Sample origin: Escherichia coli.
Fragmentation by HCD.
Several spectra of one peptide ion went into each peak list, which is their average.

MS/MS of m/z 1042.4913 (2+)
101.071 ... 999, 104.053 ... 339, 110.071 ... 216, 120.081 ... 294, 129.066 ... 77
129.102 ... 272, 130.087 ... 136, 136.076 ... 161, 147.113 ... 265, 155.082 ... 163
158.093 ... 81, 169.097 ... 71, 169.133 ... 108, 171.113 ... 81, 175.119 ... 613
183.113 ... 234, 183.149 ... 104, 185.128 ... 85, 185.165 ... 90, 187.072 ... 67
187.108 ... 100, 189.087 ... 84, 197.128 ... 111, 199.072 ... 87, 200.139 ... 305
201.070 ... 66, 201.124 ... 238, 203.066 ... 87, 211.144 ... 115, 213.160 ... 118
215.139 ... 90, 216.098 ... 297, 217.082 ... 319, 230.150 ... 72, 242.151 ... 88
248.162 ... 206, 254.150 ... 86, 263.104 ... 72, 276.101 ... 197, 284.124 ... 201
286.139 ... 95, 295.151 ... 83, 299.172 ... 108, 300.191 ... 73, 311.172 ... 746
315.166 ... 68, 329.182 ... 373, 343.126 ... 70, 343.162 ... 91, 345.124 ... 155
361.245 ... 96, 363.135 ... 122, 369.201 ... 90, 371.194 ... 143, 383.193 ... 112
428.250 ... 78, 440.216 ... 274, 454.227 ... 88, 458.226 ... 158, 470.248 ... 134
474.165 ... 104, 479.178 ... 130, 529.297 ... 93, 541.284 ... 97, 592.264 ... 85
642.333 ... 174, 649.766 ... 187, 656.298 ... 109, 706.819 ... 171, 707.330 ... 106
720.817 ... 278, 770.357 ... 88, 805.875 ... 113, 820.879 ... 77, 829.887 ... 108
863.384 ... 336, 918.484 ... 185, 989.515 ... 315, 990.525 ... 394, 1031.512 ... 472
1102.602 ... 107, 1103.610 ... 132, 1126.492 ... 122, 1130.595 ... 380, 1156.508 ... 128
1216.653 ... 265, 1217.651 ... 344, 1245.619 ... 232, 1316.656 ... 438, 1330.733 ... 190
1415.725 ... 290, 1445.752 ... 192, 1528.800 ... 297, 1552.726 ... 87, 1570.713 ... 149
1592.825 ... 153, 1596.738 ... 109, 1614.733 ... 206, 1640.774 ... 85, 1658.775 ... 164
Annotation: 104.053 Imm-M | 110.071 Imm-H | 120.081 Imm-F | 136.076 Imm-Y | 158.093 y1-NH3 | 175.119 y1 | 276.101 b3 | 295.151 y2-NH3 | 299.172 internal NIA | 343.162 internal DIN | 345.124 b4-H2O | 363.135 b4 | 369.201 y3 | 470.248 y4 | 474.165 b5-H2O | 541.284 y5 | 642.333 y6 | 918.484 y8 | 989.515 y9 | 990.525 y9 iso1 | 1102.602 y10 | 1103.610 y10 iso1 | 1216.653 y11 | 1217.651 y11 iso1 | 1592.825 y14 | 1596.738 b15-H2O | 1614.733 b15
Best match: SGMSEF[Deamidated]DINIAYLTATGHR (99%)
PTMs: deamidation on F6
Share of listed intensity explained: 29%
Organism: Escherichia coli
Stretches of unproven order: S1-M3, F6-I8, Y12-L13, G17-H18